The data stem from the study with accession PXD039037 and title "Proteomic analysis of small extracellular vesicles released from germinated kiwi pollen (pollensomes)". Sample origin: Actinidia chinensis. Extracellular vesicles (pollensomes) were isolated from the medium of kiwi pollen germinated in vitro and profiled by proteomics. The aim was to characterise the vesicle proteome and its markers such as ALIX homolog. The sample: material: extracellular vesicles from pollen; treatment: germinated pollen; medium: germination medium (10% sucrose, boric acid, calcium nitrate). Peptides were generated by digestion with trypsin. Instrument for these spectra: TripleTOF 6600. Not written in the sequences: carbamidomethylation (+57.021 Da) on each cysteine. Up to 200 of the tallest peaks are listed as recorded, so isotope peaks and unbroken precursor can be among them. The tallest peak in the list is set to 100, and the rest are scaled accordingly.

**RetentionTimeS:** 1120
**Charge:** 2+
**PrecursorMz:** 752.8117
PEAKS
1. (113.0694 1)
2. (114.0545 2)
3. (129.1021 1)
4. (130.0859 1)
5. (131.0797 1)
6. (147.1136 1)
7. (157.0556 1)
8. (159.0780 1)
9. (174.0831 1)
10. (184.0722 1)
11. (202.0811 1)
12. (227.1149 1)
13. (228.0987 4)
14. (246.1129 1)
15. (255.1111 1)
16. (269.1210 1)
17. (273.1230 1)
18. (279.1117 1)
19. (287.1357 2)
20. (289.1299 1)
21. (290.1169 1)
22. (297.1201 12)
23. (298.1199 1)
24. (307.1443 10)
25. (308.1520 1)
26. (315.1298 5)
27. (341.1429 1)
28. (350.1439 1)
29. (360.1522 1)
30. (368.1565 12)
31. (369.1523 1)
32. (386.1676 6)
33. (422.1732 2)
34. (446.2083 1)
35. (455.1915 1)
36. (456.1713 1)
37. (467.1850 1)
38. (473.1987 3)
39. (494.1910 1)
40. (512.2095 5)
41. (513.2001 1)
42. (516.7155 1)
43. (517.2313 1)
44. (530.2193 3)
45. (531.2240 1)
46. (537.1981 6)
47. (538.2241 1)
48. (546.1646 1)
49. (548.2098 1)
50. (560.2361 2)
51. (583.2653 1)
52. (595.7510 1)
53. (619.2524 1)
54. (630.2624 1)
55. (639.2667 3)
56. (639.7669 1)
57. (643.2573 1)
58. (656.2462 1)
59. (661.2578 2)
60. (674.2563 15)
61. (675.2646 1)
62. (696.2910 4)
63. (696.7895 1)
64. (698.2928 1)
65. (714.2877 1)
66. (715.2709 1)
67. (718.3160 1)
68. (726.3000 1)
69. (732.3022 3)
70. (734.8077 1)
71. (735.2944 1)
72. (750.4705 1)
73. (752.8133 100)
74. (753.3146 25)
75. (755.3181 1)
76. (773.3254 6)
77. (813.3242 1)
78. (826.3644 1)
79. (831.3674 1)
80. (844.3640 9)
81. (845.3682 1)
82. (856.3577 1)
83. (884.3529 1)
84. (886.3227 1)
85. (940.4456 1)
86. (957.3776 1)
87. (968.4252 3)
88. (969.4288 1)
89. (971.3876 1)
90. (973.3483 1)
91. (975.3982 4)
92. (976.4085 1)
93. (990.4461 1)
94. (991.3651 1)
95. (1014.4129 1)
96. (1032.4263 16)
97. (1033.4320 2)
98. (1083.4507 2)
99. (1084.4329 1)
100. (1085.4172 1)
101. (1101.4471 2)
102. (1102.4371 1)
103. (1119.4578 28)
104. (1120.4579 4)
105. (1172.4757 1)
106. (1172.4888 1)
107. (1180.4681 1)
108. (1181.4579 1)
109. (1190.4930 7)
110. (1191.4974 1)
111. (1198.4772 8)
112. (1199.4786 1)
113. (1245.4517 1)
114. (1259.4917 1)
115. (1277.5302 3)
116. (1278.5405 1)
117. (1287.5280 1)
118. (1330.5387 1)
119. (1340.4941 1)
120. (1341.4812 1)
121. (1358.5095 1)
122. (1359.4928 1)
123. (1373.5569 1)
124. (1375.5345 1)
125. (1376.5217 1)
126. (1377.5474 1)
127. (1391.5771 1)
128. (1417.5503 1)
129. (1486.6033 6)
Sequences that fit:
1. (+42.01)-ANSASGMAVHDDCK [near certain, 99%]
Chemical formula: C58H93N19O24S2 | Precursor error: +0.4 ppm | Bonds covered: 13 of 13 | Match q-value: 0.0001
Peaks accounted for: 147.1136: y1 | 307.1443: y2 | 422.1732: y3 | 537.1981: y4 | 674.2563: y5 | 773.3254: y6 | 844.3640: y7 | 975.3982: y8 | 1032.4263: y9 | 516.7155: y9 2+ | 1119.4578: y10 | 560.2361: y10 2+ | 1190.4930: y11 | 595.7510: y11 2+ | 1277.5302: y12 | 639.2667: y12 2+ | 1391.5771: y13 | 696.2910: y13 2+ | 114.0545: b1 | 228.0987: b2 | 315.1298: b3 | 386.1676: b4 | 473.1987: b5 | 530.2193: b6 | 661.2578: b7 | 732.3022: b8 | 831.3674: b9 | 968.4252: b10 | 1083.4507: b11 | 1198.4772: b12 | 1358.5095: b13 | 129.1021: y1-H2O | 130.0859: y1-NH3 | 290.1169: y2-NH3 | 656.2462: y5-H2O | 755.3181: y6-H2O | 1014.4129: y9-H2O | 1101.4471: y10-H2O | 1102.4371: y10-NH3 | 1172.4757: y11-H2O | 630.2624: y12-H2O 2+ | 1373.5569: y13-H2O | 297.1201: b3-H2O | 368.1565: b4-H2O | 455.1915: b5-H2O | 456.1713: b5-NH3 | 512.2095: b6-H2O | 513.2001: b6-NH3 | 643.2573: b7-H2O | 714.2877: b8-H2O | 715.2709: b8-NH3 | 1180.4681: b12-H2O | 1340.4941: b13-H2O | 1341.4812: b13-NH3 | 287.1357: a3 | 752.8133: parent 2+ | 159.0780: int. SA | 184.0722: int. NS-H2O | 202.0811: int. NS | 360.1522: int. NSAS | 531.2240: b6 M+1 | 639.7669: y12 2+ M+1 | 675.2646: y5 M+1 | 696.7895: y13 2+ M+1 | 753.3146: parent 2+ M+1 | 845.3682: y7 M+1 | 969.4288: b10 M+1 | 976.4085: y8 M+1 | 1033.4320: y9 M+1 | 1120.4579: y10 M+1 | 1191.4974: y11 M+1 | 1199.4786: b12 M+1 | 1278.5405: y12 M+1